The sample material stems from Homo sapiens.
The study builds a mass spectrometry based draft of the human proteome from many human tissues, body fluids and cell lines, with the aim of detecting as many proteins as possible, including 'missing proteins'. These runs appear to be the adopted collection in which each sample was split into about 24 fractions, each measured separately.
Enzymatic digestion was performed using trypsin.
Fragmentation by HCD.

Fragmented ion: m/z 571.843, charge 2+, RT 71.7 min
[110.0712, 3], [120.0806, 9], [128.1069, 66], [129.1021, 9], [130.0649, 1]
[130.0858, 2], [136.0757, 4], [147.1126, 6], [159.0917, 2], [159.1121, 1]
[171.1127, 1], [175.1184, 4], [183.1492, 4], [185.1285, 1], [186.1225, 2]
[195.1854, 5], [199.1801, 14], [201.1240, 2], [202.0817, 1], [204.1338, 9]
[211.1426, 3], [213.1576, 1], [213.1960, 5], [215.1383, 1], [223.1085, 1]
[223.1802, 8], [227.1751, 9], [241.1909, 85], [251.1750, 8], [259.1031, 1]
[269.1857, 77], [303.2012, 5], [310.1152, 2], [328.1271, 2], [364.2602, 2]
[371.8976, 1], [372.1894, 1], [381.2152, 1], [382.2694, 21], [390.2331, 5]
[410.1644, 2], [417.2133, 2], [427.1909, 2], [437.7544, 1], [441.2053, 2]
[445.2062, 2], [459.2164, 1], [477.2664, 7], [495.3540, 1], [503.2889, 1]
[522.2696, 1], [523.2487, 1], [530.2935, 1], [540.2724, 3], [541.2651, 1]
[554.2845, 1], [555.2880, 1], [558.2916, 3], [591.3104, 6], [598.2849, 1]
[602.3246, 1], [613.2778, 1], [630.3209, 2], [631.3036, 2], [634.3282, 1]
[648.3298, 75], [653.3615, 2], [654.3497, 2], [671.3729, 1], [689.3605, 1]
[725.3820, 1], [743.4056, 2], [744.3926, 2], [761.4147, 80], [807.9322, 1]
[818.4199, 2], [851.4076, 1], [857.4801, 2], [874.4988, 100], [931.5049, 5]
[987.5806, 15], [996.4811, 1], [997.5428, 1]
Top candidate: [+42.0106]-LLLIGNSSVGK (40%); [+42.0106]-ILIIGNSSVGK (40%); [+42.0106]-LLIIGNSSVGK (20%)
Observed mass: 1141.671 Da
Ions assigned (top candidate): 874.4988 y9, 241.1909 a2, 761.4147 y8, 269.1857 b2, 648.3298 y7, 128.1069 a1, 382.2694 b3, 987.5806 y10, 199.1801 internal LL-CO, 204.1338 y2, 129.1021 y1-H2O, 227.1751 internal LL, 251.1750 b2-H2O, 477.2664 y5, 591.3104 y6, 147.1126 y1, 303.2012 y3, 390.2331 y4, 130.0858 y1-NH3, 743.4056 y8-H2O, 364.2602 b3-H2O, 630.3209 y7-H2O, 857.4801 y9-NH3, 186.1225 y2-H2O, 744.3926 y8-NH3, 631.3036 y7-NH3, 437.7544 y9 2+, 372.1894 internal IGNS, 259.1031 internal GNS, 381.2152 y8 2+, 202.0817 internal NS, 495.3540 b4, 171.1127 internal IG